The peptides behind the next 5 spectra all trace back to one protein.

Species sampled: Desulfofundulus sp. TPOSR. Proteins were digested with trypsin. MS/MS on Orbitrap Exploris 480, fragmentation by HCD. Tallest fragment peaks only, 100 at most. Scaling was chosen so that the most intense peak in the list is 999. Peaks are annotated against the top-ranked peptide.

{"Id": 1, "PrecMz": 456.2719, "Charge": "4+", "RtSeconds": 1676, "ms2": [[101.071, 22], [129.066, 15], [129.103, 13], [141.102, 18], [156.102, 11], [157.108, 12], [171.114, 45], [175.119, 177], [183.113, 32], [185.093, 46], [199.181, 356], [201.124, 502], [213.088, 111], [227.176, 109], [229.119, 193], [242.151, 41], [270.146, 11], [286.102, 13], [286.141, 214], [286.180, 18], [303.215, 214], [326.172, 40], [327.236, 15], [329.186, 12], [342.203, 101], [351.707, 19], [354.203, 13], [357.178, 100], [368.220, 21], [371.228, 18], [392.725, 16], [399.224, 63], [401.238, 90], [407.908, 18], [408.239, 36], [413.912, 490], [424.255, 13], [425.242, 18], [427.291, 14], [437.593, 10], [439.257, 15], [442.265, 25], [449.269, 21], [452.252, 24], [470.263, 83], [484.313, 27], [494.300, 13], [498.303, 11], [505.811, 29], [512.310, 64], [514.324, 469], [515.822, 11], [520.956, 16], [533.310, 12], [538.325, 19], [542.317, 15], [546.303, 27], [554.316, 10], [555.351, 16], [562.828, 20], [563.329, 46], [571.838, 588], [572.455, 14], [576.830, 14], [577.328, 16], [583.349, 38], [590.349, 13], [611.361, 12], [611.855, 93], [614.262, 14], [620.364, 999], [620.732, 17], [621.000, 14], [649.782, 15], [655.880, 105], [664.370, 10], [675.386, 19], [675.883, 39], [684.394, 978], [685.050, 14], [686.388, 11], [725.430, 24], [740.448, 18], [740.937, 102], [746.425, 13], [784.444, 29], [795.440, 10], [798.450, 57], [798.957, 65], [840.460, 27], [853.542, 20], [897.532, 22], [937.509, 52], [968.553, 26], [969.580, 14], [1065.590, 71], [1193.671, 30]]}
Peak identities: 175.119 -> y1, 303.215 -> y2, 546.303 -> y4, 351.707 -> y5++, 401.238 -> y6++, 514.324 -> y8++, 571.838 -> y9++, 620.364 -> y10++, 413.912 -> y10+++, 655.880 -> y11++, 437.593 -> y11+++, 684.394 -> y12++, 740.937 -> y13++, 798.450 -> y14++, 227.176 -> b2, 342.203 -> b3, 512.310 -> b5, 583.349 -> b6, 157.108 -> y1-H2O, 784.444 -> y6-NH3, 392.725 -> y6-NH3++, 897.532 -> y7-NH3, 449.269 -> y7-NH3++, 505.811 -> y8-NH3++, 562.828 -> y9-H2O++, 563.329 -> y9-NH3++, 611.361 -> y10-H2O++, 611.855 -> y10-NH3++, 675.386 -> y12-H2O++, 675.883 -> y12-NH3++, 199.181 -> a2, 484.313 -> a5, 555.351 -> a6, 101.071 -> GA-CO internal, 129.066 -> GA internal, 171.114 -> LG internal, 185.093 -> PD-CO internal, 201.124 -> LD-CO internal, 213.088 -> PD internal, 229.119 -> LD internal, 242.151 -> LGA internal, 286.141 -> DLG internal, 326.172 -> PDI internal, 357.178 -> DLGA internal, 399.224 -> LDLG internal, 439.257 -> PDII internal, 538.325 -> PDIIV internal, 798.957 -> y14++ 13C
Putative peptide: LLDLGAPDIIVRNEKR
Certainty: 0.99

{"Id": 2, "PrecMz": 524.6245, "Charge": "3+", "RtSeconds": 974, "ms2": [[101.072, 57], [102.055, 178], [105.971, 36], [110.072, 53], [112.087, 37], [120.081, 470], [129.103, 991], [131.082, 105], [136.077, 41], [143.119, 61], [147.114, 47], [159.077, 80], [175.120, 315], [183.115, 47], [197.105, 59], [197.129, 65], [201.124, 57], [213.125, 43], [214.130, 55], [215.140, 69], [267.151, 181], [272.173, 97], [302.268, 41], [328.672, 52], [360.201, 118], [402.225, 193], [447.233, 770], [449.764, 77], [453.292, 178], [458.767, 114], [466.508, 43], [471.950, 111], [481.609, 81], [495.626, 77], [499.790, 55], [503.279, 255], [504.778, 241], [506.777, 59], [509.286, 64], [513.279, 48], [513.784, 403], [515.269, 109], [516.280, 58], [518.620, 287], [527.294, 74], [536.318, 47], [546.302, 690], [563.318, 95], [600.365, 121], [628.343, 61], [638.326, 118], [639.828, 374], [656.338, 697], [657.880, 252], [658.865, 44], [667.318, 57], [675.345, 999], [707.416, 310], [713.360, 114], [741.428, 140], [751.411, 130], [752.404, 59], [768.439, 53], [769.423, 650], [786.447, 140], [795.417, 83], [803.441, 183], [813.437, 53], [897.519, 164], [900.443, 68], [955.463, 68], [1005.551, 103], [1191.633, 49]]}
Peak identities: 175.120 -> y1, 360.201 -> y3, 447.233 -> y4, 546.302 -> y5, 675.345 -> y6, 803.441 -> y7, 402.225 -> y7++, 458.767 -> y8++, 481.609 -> y12+++, 527.294 -> b4, 656.338 -> b5, 328.672 -> b5++, 769.423 -> b6, 897.519 -> b7, 513.784 -> b8++, 563.318 -> b9++, 449.764 -> y8-H2O++, 509.286 -> b4-H2O, 638.326 -> b5-H2O, 751.411 -> b6-H2O, 752.404 -> b6-NH3, 504.778 -> b8-H2O++, 102.055 -> a1, 215.140 -> a2, 628.343 -> a5, 741.428 -> a6, 518.620 -> prec-H2O+++, 101.072 -> imm Q, 112.087 -> imm R-NH3
Putative peptide: ELRQELKEVSGQR
Certainty: 0.99

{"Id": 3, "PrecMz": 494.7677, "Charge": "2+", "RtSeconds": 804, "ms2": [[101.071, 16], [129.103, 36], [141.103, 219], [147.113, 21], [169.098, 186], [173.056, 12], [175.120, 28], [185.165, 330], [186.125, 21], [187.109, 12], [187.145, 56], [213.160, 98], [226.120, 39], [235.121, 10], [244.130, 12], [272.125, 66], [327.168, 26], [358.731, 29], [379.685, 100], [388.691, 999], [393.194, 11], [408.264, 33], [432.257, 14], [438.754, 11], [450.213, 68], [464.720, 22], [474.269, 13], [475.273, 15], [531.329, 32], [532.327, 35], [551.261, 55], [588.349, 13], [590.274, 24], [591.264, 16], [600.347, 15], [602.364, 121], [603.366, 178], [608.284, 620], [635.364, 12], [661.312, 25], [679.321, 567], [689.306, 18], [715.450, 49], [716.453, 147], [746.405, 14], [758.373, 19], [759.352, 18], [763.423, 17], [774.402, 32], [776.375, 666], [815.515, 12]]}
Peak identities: 175.120 -> y1, 393.194 -> y3, 450.213 -> y4, 551.261 -> y5, 608.284 -> y6, 679.321 -> y7, 776.375 -> y8, 388.691 -> y8++, 213.160 -> b2, 590.274 -> y6-H2O, 661.312 -> y7-H2O, 759.352 -> y8-NH3, 379.685 -> y8-H2O++, 185.165 -> a2, 141.103 -> PA-CO internal, 169.098 -> PA internal, 226.120 -> PAG internal, 327.168 -> PAGT internal
Putative peptide: LVPAGTGMSR
Certainty: 0.99

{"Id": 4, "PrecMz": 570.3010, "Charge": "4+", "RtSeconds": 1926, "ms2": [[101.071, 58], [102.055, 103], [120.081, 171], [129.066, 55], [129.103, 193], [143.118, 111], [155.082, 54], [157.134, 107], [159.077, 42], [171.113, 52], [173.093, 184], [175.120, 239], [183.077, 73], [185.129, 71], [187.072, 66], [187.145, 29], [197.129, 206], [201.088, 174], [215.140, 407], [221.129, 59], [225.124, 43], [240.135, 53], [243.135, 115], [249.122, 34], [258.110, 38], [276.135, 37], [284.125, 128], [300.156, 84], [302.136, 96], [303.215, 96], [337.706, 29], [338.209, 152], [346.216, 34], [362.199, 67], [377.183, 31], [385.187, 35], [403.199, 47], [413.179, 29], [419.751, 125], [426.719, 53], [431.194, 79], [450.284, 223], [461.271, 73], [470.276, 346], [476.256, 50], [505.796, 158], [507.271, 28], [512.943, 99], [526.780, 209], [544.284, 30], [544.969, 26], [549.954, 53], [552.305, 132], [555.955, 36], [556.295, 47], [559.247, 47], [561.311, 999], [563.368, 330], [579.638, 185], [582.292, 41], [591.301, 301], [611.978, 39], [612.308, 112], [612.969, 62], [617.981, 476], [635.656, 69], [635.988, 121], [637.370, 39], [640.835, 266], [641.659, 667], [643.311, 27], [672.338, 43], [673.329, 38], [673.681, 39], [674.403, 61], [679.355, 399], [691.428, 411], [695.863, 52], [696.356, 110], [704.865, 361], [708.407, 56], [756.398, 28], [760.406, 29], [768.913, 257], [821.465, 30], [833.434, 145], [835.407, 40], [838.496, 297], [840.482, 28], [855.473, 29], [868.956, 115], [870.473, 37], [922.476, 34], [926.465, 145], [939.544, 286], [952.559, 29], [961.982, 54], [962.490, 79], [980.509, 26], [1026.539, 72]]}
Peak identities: 175.120 -> y1, 362.199 -> y5++, 426.719 -> y6++, 476.256 -> y7++, 526.780 -> y8++, 591.301 -> y9++, 640.835 -> y10++, 704.865 -> y11++, 768.913 -> y12++, 512.943 -> y12+++, 833.434 -> y13++, 555.955 -> y13+++, 868.956 -> y14++, 579.638 -> y14+++, 926.465 -> y15++, 617.981 -> y15+++, 961.982 -> y16++, 641.659 -> y16+++, 679.355 -> y17+++, 243.135 -> b2, 835.407 -> y6-NH3, 582.292 -> y9-H2O++, 695.863 -> y11-H2O++, 696.356 -> y11-NH3++, 760.406 -> y12-NH3++, 225.124 -> b2-H2O, 338.209 -> b3-H2O, 980.509 -> b9-H2O, 102.055 -> a1, 215.140 -> a2, 157.134 -> LA-CO internal, 159.077 -> AD-CO internal, 173.093 -> AE-CO internal, 183.077 -> AE-H2O internal, 185.129 -> LA internal, 187.072 -> AD internal, 201.088 -> AE internal, 258.110 -> ADA internal, 300.156 -> LAD internal, 101.071 -> imm Q, 962.490 -> y16++ 13C
Putative peptide: EILADAEKQVETVETQYRR
Certainty: 0.99

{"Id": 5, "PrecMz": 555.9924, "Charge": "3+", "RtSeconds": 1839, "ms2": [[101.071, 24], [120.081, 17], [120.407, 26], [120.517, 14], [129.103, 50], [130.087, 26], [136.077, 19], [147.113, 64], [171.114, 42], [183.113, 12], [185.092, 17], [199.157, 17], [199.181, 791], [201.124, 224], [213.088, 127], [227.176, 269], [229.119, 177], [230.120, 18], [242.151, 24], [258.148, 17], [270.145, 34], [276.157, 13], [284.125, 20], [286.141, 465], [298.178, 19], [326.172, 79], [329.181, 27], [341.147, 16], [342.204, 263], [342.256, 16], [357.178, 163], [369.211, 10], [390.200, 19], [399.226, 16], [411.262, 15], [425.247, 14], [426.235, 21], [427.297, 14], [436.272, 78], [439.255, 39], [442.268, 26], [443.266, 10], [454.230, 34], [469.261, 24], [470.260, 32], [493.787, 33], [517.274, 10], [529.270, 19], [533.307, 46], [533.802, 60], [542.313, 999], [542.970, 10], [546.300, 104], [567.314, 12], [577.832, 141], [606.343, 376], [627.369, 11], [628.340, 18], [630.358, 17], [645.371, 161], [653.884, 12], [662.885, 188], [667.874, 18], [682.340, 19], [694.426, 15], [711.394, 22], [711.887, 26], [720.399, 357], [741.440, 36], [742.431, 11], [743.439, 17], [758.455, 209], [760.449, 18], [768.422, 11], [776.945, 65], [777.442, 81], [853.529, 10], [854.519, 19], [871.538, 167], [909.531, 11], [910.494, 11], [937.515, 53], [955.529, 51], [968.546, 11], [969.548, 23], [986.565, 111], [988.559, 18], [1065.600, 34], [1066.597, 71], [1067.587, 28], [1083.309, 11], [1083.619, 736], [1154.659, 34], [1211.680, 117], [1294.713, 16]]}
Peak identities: 147.113 -> y1, 276.157 -> y2, 390.200 -> y3, 546.300 -> y4, 645.371 -> y5, 758.455 -> y6, 871.538 -> y7, 436.272 -> y7++, 986.565 -> y8, 493.787 -> y8++, 1083.619 -> y9, 542.313 -> y9++, 1154.659 -> y10, 577.832 -> y10++, 1211.680 -> y11, 606.343 -> y11++, 662.885 -> y12++, 720.399 -> y13++, 776.945 -> y14++, 227.176 -> b2, 342.204 -> b3, 129.103 -> y1-H2O, 130.087 -> y1-NH3, 258.148 -> y2-H2O, 529.270 -> y4-NH3, 628.340 -> y5-NH3, 853.529 -> y7-H2O, 854.519 -> y7-NH3, 969.548 -> y8-NH3, 1065.600 -> y9-H2O, 1066.597 -> y9-NH3, 533.307 -> y9-H2O++, 533.802 -> y9-NH3++, 653.884 -> y12-H2O++, 711.394 -> y13-H2O++, 711.887 -> y13-NH3++, 768.422 -> y14-NH3++, 199.181 -> a2, 171.114 -> LG internal, 185.092 -> PD-CO internal, 201.124 -> LD-CO internal, 213.088 -> PD internal, 229.119 -> LD internal, 242.151 -> LGA internal, 284.125 -> APD internal, 286.141 -> DLG internal, 326.172 -> PDI internal, 341.147 -> GAPD internal, 357.178 -> DLGA internal, 399.226 -> LDLG internal, 439.255 -> PDII internal, 694.426 -> PDIIVR internal, 777.442 -> y14++ 13C
Putative peptide: LLDLGAPDIIVRNEK
Certainty: 0.99

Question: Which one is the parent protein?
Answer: DNA-directed RNA polymerase subunit beta' (rpoC, A0A1M6LZ86, Desulfofundulus thermosubterraneus).

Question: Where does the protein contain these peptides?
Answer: ELRQELKEVSGQR (190-202), LLDLGAPDIIVRNEK (271-285), LLDLGAPDIIVRNEKR (271-286), EILADAEKQVETVETQYRR (627-645), LVPAGTGMSR (1125-1134).

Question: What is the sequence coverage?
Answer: The protein has 1169 residues and they cover 58 of them (5%).